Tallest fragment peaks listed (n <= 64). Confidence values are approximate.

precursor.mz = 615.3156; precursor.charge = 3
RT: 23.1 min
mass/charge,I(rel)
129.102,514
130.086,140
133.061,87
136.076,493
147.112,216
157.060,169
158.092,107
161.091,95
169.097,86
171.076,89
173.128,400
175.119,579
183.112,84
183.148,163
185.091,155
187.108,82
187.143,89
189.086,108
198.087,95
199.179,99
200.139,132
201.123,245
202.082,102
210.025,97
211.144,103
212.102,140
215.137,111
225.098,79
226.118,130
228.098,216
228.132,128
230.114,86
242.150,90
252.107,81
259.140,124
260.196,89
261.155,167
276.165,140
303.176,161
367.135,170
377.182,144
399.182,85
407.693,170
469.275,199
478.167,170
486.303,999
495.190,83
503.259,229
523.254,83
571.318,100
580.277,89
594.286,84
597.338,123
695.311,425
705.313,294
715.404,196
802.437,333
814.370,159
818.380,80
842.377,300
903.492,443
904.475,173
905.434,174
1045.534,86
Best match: SIQHNDFVTSTQPLTR (high, 99%)
Theoretical neutral mass: 1842.9224 Da; Cleavages seen: 10 of 15; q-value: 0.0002; Organism: Plasmodium falciparum; Measured neutral mass: 1842.925 Da
Marked peaks: 158.092 y1-17 | 161.091 int TS-28 | 171.076 int TS-18 | 173.128 a2 | 175.119 y1 | 183.112 b2-18 | 183.148 int PL-28 | 187.143 int LT-28 | 189.086 int TS | 201.123 b2 | 211.144 int PL | 212.102 int TQ-18 | 215.137 int LT | 226.118 int QP | 230.114 int TQ | 242.150 int IQ | 252.107 int HN | 259.140 y2-17 | 276.165 y2 | 367.135 int HND | 469.275 y4-17 | 486.303 y4 | 495.190 int QHND | 580.277 b5 | 597.338 y5-17 | 695.311 b6 | 715.404 y6 | 802.437 y7 | 842.377 b7 | 903.492 y8

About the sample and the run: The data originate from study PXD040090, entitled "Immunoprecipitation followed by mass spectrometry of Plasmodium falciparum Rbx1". Sample from Plasmodium falciparum 3D7. Interaction partners of the Plasmodium falciparum RING-box protein Rbx1 were identified by Myc-Trap immunoprecipitation from parasites episomally expressing myc-tagged PfRbx1. Wild type D10 parasites processed the same way served as the control, with three experiments each. The sample: genotype: episomal PfRbx1-myc expression; treatment: Myc-Trap immunoprecipitation; extract: anti-Myc immunoprecipitate eluate. Digestion of the proteins employed trypsin. How were the spectra acquired? On Q Exactive HF, using HCD.